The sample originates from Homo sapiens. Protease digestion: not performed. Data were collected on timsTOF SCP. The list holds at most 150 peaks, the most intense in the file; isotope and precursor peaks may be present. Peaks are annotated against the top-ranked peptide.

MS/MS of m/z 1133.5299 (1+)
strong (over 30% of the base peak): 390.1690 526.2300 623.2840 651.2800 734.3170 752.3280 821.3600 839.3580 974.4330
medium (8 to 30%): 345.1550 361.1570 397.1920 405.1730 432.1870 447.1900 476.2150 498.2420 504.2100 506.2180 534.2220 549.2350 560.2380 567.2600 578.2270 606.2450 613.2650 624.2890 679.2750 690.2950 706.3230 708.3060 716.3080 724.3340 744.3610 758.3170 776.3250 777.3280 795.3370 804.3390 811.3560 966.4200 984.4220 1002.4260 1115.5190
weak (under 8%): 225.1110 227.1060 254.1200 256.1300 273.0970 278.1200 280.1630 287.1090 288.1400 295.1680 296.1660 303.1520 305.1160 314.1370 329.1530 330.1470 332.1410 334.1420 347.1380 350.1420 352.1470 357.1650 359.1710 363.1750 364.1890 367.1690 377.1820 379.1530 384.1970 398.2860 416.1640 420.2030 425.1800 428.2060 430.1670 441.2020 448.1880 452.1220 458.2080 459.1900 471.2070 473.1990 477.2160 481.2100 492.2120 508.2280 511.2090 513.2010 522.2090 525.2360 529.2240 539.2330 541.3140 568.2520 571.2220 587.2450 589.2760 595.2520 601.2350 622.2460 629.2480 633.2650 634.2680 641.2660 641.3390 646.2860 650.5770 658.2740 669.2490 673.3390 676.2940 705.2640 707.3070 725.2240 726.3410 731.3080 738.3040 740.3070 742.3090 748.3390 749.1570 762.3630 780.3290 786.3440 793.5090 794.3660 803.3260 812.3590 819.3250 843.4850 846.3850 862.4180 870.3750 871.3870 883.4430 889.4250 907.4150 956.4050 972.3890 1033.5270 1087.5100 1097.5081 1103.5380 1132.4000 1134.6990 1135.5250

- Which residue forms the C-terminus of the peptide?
  The residue is leucine or isoleucine (L/I).

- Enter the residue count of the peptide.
  10 residues in total.

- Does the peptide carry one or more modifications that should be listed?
  Negative.

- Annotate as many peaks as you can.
  295.17 y2, 744.36 y7, 907.42 y8, 227.11 b2, 390.17 b3, 447.19 b4, 504.21 b5, 651.28 b6, 752.33 b7, 839.36 b8, 1002.43 b9, 364.19 y3-H2O, 726.34 y7-H2O, 889.43 y8-H2O, 633.27 b6-H2O, 734.32 b7-H2O, 821.36 b8-H2O, 984.42 b9-H2O, 476.22 a5, 623.28 a6, 724.33 a7, 811.36 a8, 974.43 a9, 1115.52 p-H2O, 278.12 internal-YGG, 334.14 internal-TSY-H2O, 350.14 internal-EYG, 352.15 internal-TSY, 425.18 internal-YGGF, 296.17 y2 13C, 448.19 b4 13C, 477.22 a5 13C, 624.29 a6 13C, 634.27 b6-H2O 13C, 812.36 a8 13C

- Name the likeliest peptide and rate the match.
  - PEYGGFTSYI [0.99]